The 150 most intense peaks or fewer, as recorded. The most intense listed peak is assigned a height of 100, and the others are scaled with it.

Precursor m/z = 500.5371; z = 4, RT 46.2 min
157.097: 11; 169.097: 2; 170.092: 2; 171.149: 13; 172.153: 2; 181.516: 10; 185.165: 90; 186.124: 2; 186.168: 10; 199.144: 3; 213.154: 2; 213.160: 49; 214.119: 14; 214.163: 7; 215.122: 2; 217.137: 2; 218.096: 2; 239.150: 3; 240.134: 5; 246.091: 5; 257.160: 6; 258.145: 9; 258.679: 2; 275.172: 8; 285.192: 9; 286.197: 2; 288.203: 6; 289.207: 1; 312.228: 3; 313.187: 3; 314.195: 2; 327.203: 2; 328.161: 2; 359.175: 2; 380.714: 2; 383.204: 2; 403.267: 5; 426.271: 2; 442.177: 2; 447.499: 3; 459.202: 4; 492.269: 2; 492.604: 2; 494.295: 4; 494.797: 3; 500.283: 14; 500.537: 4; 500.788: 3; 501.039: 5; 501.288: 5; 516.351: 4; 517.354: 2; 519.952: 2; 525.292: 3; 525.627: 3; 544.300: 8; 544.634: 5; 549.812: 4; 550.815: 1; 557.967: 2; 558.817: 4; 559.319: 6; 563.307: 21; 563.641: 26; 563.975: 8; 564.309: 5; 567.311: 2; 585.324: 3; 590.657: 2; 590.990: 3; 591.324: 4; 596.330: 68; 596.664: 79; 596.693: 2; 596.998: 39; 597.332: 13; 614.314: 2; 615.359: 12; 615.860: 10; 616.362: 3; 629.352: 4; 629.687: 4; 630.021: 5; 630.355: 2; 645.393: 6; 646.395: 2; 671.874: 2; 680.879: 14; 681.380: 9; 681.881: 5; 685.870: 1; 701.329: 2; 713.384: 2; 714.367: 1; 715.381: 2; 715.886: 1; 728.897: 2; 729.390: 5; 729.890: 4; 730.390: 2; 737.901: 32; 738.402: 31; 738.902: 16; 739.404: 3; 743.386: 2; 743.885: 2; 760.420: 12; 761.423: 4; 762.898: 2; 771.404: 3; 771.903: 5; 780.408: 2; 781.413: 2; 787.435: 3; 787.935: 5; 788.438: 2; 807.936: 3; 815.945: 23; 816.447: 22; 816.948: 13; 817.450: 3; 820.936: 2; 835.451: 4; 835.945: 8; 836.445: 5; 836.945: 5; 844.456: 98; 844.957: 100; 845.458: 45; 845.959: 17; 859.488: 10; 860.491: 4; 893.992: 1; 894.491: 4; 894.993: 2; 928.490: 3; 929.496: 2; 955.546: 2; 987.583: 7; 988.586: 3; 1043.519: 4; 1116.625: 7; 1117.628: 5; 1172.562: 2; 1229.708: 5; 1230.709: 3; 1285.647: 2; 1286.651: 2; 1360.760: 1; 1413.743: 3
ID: IVVGGVNMLEKVDELKQK - very high
Calculated mass: 1998.1183 Da
Mass error: +0.5 ppm
Intensity explained: 88%
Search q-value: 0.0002
Protein: Kinesin-like protein FLA10 (FLA10, P46869)
Precursor neutral mass: 1998.119 Da
Order taken from the database: Q17-K18
Matched peaks: 157.097 = internal VG, 171.149 = internal VV-CO, 172.153 = internal VV-CO isotope, 185.165 = a2, 186.124 = internal VN-CO, 186.168 = a2 isotope, 199.144 = internal VV, 213.160 = b2, 214.119 = internal VN, 214.163 = b2 isotope, 215.122 = internal VN isotope, 218.096 = internal NM-CO, 246.091 = internal NM, 257.160 = y2-H2O, 258.145 = y2-NH3, 258.679 = y4++, 275.172 = y2, 312.228 = b3, 313.187 = internal VVGG, 314.195 = y5-H2O++, 328.161 = internal GGVN, 359.175 = internal NML, 380.714 = y6++, 403.267 = y3, 426.271 = b5, 447.499 = y16++++, 492.269 = y12+++, 492.604 = y12+++ isotope, 494.295 = y8++, 494.797 = y8++ isotope, 500.537 = precursor++++, 500.788 = precursor++++ isotope, 501.039 = precursor++++ 2nd isotope, 501.288 = precursor++++ 3rd isotope, 516.351 = y4, 517.354 = y4 isotope, 525.292 = y13+++, 525.627 = y13+++ isotope, 544.300 = y14+++, 544.634 = y14+++ isotope, 549.812 = y9-H2O++, 558.817 = y9++, 563.307 = y15+++, 563.641 = y15+++ isotope, 563.975 = y15+++ 2nd isotope, 564.309 = y15+++ 3rd isotope, 596.330 = y16+++, 596.664 = y16+++ isotope, 596.998 = y16+++ 2nd isotope, 597.332 = y16+++ 3rd isotope, 615.359 = y10++, 615.860 = y10++ isotope, 616.362 = y10++ 2nd isotope, 629.352 = y17+++, 629.687 = y17+++ isotope, 630.021 = y17+++ 2nd isotope, 630.355 = y17+++ 3rd isotope, 645.393 = y5, 646.395 = y5 isotope, 671.874 = y11-H2O++, 680.879 = y11++, 681.380 = y11++ isotope, 681.881 = y11++ 2nd isotope, 728.897 = y12-H2O++, 729.390 = y12-NH3++, 729.890 = y12-NH3++ isotope, 730.390 = y12-NH3++ 2nd isotope, 737.901 = y12++, 738.402 = y12++ isotope, 738.902 = y12++ 2nd isotope, 739.404 = y12++ 3rd isotope, 760.420 = y6, 761.423 = y6 isotope, 787.435 = y13++, 787.935 = y13++ isotope, 788.438 = y13++ 2nd isotope, 815.945 = y14++, 816.447 = y14++ isotope, 816.948 = y14++ 2nd isotope, 817.450 = y14++ 3rd isotope, 835.451 = y15-H2O++, 835.945 = y15-NH3++, 836.445 = y15-NH3++ isotope, 836.945 = y15-NH3++ 2nd isotope, 844.456 = y15++, 844.957 = y15++ isotope, 845.458 = y15++ 2nd isotope, 845.959 = y15++ 3rd isotope, 859.488 = y7, 860.491 = y7 isotope, 893.992 = y16++, 987.583 = y8, 988.586 = y8 isotope, 1116.625 = y9, 1117.628 = y9 isotope, 1229.708 = y10, 1230.709 = y10 isotope, 1360.760 = y11

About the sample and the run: The sample originates from Chlamydomonas reinhardtii. Recorded for this sample: strain: CC-4422 (dhc1b-3, mt+); genotype: dhc1b-3 temperature-sensitive dynein-2 heavy chain mutant; material: cilia; treatment: 34 °C for 10 hours, in situ DSSO cross-linking; medium: Tris-acetate-phosphate (TAP); extract: DSSO cross-linked peptides, size exclusion chromatography fraction; fraction: SEC C4. Peptides were generated by digestion with trypsin. Mass spectrometer used: Orbitrap Eclipse.